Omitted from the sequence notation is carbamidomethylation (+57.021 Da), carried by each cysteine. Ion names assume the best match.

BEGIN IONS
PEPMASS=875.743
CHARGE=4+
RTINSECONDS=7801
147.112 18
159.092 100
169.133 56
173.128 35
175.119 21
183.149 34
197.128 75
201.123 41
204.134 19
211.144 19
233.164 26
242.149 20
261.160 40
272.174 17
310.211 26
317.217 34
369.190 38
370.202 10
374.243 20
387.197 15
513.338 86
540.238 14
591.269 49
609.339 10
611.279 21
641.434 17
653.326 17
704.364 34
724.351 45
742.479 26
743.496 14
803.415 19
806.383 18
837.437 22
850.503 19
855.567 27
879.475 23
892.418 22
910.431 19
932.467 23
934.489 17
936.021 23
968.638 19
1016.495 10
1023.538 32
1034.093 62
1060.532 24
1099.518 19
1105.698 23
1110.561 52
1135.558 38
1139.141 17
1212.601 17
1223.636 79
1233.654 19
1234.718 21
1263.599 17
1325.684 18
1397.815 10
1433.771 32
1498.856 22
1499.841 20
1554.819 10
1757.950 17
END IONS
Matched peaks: {"147.112": "y1+", "204.134": "y2+", "317.217": "y3+", "513.338": "y5+", "641.434": "y6+", "742.479": "y7+", "855.567": "y8+", "968.638": "y9+", "1105.698": "y10+", "1397.815": "y12+", "1498.856": "y13+", "1757.950": "y15+", "879.475": "y15++", "936.021": "y16++", "1034.093": "y18++", "1139.141": "y20++", "201.123": "b2+", "387.197": "b3+", "1110.561": "b10+", "1223.636": "b11+", "1433.771": "b13+", "369.190": "b3-H2O+", "173.128": "a2+", "169.133": "PV-CO internal", "183.149": "LP-CO internal", "197.128": "PV internal", "211.144": "LP internal", "310.211": "IPV internal", "159.092": "immonium W"}
Top candidate: VTWLAETTHALPIPVICVTYEHLITKPVLGK
Est. probability: 99%
Chemical formula: C164H263N39O43S
Calculated monoisotopic mass: 3498.9313 Da
Explained intensity: 58%
Cleavages seen: 18 of 30
From protein: Bifunctional glutamate/proline--tRNA ligase (EPRS1, P07814)
Observed mass: 3498.943 Da
Order not fixed by the main ion series: V1-T2, L4-A10, P12-I13, P14-V15, C17-V18, Y20-E21, P27-V28

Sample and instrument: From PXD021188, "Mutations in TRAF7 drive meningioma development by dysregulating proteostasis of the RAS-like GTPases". The sample comes from Homo sapiens. Tryptic digests of meningeal cells; about 3 µg peptides on an Ultimate 3000 RSLCnano with in-house C18 column and 140 min gradient, coupled to a Q Exactive HF; data-dependent top-16 acquisition, positive mode, HCD. Recorded for this sample: material: primary meningeal cells; extract: tryptic digest, total proteome. Digestion: trypsin. The spectra were recorded on Q Exactive HF.